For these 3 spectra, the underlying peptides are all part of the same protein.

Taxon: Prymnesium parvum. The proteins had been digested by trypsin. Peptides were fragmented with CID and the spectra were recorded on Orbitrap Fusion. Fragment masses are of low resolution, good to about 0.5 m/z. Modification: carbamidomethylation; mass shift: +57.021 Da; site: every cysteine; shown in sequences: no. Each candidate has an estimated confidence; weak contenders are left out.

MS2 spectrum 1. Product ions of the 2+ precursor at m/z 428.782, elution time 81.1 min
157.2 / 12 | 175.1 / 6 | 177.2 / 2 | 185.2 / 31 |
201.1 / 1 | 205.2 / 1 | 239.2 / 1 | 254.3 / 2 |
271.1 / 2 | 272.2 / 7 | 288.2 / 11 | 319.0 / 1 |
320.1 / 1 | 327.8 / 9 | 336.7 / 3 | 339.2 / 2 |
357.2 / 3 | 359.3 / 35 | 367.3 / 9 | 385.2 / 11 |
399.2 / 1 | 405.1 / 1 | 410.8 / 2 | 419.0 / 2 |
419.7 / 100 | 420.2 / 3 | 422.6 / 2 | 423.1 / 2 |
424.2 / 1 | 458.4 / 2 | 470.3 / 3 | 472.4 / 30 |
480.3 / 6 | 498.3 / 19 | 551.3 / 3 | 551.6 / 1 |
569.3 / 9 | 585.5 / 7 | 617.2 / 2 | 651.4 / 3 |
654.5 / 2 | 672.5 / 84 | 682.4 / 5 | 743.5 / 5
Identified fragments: 175.1 = y1 +R | 288.2 = y2 +L | 359.3 = y3 +A | 472.4 = y4 +L | 585.5 = y5 +L | 672.5 = y6 +S | 336.7 = y6^2+ | 743.5 = y7 +A | 185.2 = b2 +LA | 272.2 = b3 +S | 385.2 = b4 +L | 498.3 = b5 +L | 569.3 = b6 +A | 682.4 = b7 +L | 327.8 = y6-H2O^2+ | 367.3 = b4-H2O | 480.3 = b5-H2O | 551.3 = b6-H2O | 357.2 = a4 | 470.3 = a5 | 157.2 = a2 or y1-H2O | 419.7 = parent-H2O^2+
Suggested sequence: LASLLALR, 0.99

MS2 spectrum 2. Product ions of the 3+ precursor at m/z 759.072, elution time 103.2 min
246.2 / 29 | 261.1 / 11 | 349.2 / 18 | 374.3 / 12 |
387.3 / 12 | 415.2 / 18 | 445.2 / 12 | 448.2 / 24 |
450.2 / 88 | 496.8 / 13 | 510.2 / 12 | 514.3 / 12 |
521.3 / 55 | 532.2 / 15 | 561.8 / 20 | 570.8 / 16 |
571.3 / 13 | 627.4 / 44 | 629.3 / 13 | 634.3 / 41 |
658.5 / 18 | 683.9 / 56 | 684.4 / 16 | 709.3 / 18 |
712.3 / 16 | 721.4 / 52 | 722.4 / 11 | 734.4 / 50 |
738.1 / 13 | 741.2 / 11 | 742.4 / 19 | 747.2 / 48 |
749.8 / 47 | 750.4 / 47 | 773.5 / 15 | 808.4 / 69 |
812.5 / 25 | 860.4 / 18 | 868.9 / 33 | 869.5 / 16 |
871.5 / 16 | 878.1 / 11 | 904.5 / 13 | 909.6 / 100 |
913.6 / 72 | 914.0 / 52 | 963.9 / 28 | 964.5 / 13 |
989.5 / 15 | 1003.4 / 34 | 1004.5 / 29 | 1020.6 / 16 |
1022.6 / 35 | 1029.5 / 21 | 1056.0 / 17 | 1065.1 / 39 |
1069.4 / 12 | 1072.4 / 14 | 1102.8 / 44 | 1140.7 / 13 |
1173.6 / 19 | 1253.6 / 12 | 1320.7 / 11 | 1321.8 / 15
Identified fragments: 349.2 = y3 +MAK | 450.2 = y4 +T | 521.3 = y5 +A | 634.3 = y6 +L | 721.4 = y7 +S | 808.4 = y8 +S | 909.6 = y9 +T | 1022.6 = y10 +L | 742.4 = b8 | 871.5 = b9 +E | 1069.4 = b11 +PT | 1140.7 = b12 +A | 570.8 = b12^2+ | 1253.6 = b13 +L | 627.4 = b13^2+ | 683.9 = b14^2+ +L | 734.4 = b15^2+ +T | 878.1 = b18^2+ +SSL | 913.6 = b19^2+ +A | 1029.5 = b21^2+ +TM | 1065.1 = b22^2+ +A | 812.5 = b17-H2O^2+ | 904.5 = b19-H2O^2+ | 1020.6 = b21-H2O^2+ | 722.4 = y7 M+1
Suggested sequence: KGTIAAEAEPTALLTSSLATMAK, 0.99

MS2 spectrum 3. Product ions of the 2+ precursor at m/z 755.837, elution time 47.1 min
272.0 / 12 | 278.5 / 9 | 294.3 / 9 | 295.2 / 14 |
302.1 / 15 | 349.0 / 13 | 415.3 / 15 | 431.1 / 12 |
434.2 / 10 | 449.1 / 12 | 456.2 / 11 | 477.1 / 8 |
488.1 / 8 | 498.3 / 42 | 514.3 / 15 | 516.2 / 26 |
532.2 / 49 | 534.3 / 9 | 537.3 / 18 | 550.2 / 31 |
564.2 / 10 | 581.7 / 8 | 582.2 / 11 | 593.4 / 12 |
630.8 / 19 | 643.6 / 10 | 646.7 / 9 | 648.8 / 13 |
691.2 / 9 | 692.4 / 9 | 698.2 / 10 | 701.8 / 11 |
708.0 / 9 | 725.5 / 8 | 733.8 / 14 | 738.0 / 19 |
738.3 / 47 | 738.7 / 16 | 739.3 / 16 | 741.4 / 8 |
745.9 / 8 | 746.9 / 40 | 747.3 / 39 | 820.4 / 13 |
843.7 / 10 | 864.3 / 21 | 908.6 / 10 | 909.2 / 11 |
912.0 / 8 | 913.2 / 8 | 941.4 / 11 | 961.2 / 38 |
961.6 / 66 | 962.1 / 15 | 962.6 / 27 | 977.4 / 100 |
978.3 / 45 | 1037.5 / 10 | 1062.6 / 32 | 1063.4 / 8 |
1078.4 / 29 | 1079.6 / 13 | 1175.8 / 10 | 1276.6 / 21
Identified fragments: 477.1 = y4 | 864.3 = y7 +EEE | 961.6 = y8 +P | 1062.6 = y9 +T | 1175.8 = y10 +L | 1276.6 = y11 +T | 449.1 = b4 | 550.2 = b5 +T | 431.1 = b4-H2O | 532.2 = b5-H2O or y9^2+ | 746.9 = parent-H2O^2+ | 1063.4 = y9 M+1
Suggested sequence: SM[Oxidation]TLTPEEEAQMK, 0.85; SMTLTPEEEAQM[Oxidation]K, 0.10

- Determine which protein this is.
  ABC transporter domain-containing protein (AB1Y20_015341, A0AB34K0K0).

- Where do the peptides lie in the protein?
  KGTIAAEAEPTALLTSSLATMAK (138-160), LASLLALR (297-304), SMTLTPEEEAQMK (999-1011).

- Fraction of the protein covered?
  Together they cover 44 out of 1194 residues (4%).